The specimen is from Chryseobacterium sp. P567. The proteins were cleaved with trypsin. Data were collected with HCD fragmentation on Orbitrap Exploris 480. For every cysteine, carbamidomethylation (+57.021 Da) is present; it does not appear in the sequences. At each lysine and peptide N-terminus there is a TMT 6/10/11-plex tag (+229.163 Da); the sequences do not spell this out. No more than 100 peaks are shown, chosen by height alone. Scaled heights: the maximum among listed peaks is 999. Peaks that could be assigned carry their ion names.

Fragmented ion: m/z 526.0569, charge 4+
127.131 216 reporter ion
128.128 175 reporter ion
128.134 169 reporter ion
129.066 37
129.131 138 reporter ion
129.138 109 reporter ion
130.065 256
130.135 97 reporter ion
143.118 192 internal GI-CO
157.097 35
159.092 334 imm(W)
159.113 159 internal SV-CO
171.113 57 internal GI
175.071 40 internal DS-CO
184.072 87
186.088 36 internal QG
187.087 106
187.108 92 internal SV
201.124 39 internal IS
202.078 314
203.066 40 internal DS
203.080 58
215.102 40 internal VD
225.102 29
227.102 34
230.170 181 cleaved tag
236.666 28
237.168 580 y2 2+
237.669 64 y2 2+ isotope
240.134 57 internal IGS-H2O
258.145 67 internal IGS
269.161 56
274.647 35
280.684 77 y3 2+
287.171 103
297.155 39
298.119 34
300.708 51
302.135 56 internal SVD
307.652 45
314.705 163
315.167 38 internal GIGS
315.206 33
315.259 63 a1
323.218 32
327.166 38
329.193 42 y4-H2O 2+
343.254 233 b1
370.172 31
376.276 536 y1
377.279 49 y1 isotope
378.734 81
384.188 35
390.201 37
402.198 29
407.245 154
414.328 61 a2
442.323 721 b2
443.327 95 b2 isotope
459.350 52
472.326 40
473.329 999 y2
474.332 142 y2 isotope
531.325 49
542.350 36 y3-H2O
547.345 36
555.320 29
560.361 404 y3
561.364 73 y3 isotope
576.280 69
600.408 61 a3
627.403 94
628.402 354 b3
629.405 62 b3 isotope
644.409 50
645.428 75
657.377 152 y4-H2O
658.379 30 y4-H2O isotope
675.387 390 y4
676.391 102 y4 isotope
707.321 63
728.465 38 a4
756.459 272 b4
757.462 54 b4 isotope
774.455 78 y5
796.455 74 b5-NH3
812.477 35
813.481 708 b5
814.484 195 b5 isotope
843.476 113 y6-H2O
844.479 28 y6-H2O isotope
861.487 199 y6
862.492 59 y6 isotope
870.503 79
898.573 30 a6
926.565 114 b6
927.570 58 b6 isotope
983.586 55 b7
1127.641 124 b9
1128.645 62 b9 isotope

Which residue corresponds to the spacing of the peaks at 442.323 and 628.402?
Gap: 186.079 | Match: tryptophan (W) | Residue mass: 186.079

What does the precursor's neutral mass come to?
Neutral mass: 2100.198 Da; formula: (m/z − 1.00728) × 4.

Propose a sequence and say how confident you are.
LVWQGIGSGISVDSPK
Confidence: very high, 99%

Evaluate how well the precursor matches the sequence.
m/z (calc) = 526.0569; error = 0.0 ppm.

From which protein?
DUF4136 domain-containing protein (EG352_09660, A0A1Z3W945, Chryseobacterium indologenes), residues 138 to 153; number of other genes with the same peptide: 2.